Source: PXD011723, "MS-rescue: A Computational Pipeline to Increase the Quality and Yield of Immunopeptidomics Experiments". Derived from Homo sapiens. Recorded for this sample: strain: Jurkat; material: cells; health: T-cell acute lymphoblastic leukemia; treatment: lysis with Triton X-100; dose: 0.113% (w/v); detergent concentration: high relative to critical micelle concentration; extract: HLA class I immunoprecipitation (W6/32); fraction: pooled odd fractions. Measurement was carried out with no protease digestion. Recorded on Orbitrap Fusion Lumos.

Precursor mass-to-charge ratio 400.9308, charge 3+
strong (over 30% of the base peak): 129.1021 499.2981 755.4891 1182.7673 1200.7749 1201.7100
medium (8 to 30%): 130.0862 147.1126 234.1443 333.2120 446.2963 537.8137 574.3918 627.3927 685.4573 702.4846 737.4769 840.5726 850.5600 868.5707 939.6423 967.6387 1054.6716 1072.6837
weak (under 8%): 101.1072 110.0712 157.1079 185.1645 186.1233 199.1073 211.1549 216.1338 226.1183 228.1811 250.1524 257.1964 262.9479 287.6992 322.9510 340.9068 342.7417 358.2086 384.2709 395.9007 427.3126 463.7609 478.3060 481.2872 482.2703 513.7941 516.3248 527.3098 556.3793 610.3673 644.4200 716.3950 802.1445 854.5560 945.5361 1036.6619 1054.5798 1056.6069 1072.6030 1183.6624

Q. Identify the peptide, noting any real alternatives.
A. RVKDKKIVSK (secure)

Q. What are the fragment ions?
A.
| m/z | ion |
|---|---|
| 1200.7749 | prec |
| 129.1021 | y1-H2O |
| 499.2981 | b4 |
| 755.4891 | b6 |
| 967.6387 | b8 |
| 702.4846 | y6 |
| 627.3927 | b5 |
| 868.5707 | b7 |
| 1054.6716 | b9 |
| 446.2963 | y4 |
| 130.0862 | y1-NH3 |
| 234.1443 | y2 |
| 685.4573 | y6-NH3 |
| 574.3918 | y5 |
| 147.1126 | y1 |
| 850.5600 | b7-H2O |
| 939.6423 | a8 |
| 333.2120 | y3 |
| 840.5726 | a7 |
| 737.4769 | b6-H2O |
| 216.1338 | y2-H2O |
| 482.2703 | b4-NH3 |
| 1036.6619 | b9-H2O |
| 250.1524 | b4^2 |
| 481.2872 | b4-H2O |
| 257.1964 | int(KK) |
| 287.6992 | y5^2 |
| 384.2709 | b3 |
| 342.7417 | y6-H2O^2 |
| 610.3673 | b5-NH3 |
| 101.1072 | imm. K |
| 556.3793 | y5-H2O |
| 228.1811 | a2 |